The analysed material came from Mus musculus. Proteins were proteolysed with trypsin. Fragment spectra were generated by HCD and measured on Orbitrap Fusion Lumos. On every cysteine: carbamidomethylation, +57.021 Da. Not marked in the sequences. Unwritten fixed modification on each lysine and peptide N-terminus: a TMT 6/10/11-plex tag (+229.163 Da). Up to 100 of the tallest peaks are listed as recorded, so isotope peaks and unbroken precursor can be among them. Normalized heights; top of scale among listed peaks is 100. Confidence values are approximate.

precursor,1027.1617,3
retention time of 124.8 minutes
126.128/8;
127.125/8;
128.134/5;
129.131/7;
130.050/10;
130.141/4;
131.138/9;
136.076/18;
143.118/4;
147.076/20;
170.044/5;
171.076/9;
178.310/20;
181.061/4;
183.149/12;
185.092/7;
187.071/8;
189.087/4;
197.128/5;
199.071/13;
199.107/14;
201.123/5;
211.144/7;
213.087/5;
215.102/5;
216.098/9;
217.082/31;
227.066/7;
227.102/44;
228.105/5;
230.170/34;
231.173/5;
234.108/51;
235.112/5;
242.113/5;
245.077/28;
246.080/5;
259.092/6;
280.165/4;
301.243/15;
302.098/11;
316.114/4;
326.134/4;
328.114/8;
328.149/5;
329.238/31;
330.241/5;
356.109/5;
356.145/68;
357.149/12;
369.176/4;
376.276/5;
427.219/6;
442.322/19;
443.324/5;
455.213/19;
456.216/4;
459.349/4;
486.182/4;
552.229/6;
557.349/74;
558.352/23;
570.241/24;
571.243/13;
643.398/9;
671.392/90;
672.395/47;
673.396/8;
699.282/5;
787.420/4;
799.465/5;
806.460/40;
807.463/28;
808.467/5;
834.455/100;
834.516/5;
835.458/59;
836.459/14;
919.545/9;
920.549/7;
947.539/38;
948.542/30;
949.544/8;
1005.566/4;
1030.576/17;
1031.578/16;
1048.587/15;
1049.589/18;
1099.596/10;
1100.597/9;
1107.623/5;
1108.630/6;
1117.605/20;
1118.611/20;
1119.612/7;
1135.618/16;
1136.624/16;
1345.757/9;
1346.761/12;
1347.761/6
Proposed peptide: VLDNYLTSPLPEEVDETSAEDEGISQ
Estimated confidence: 90%
Modified residues: only the fixed ones; Error: +0.8 ppm; Share of listed intensity explained: 89%; Organism: Mus musculus; Peptide ends: one end was not made by the enzyme; Residues the ladder does not order: P9-L10, P11-I24
Fragment annotation: reporter ion at 126.128; reporter ion at 127.125; reporter ion at 128.134; reporter ion at 129.131; reporter ion at 130.141; reporter ion at 131.138; Imm-Y at 136.076; y1 at 147.076; int. TS-H2O at 171.076; int. PL-CO at 183.149; int. SP at 185.092; int. EG at 187.071; int. TS at 189.087; int. PE-CO at 199.107; int. IS at 201.123; int. PL at 211.144; int. VD at 215.102; y2-H2O at 216.098; y2-NH3 at 217.082; int. DE-H2O at 227.066; int. PE at 227.102; int. PE M+1 at 228.105; cleaved tag at 230.170; cleaved tag M+1 at 231.173; y2 at 234.108; y2 M+1 at 235.112; int. DE at 245.077; int. DE M+1 at 246.080; int. EE at 259.092; a1 at 301.243; int. DEG at 302.098; int. AED at 316.114; b1 at 329.238; b1 M+1 at 330.241; int. PEE at 356.145; int. PEE M+1 at 357.149; b2 at 442.322; b2 M+1 at 443.324; int. PEEV at 455.213; int. PEEV M+1 at 456.216; b3 at 557.349; b3 M+1 at 558.352; int. PEEVD at 570.241; int. PEEVD M+1 at 571.243; a4 at 643.398; b4 at 671.392; b4 M+1 at 672.395; b4 M+2 at 673.396; int. PEEVDE at 699.282; a5 at 806.460; a5 M+1 at 807.463; a5 M+2 at 808.467; b5 at 834.455; b5 M+1 at 835.458; b5 M+2 at 836.459; a6 at 919.545; a6 M+1 at 920.549; b6 at 947.539; b6 M+1 at 948.542; b6 M+2 at 949.544; b7-H2O at 1030.576; b7-H2O M+1 at 1031.578; b7 at 1048.587; b7 M+1 at 1049.589; a8 at 1107.623; a8 M+1 at 1108.630; b8-H2O at 1117.605; b8-H2O M+1 at 1118.611; b8-H2O M+2 at 1119.612; b8 at 1135.618; b8 M+1 at 1136.624; b10 at 1345.757; b10 M+1 at 1346.761; b10 M+2 at 1347.761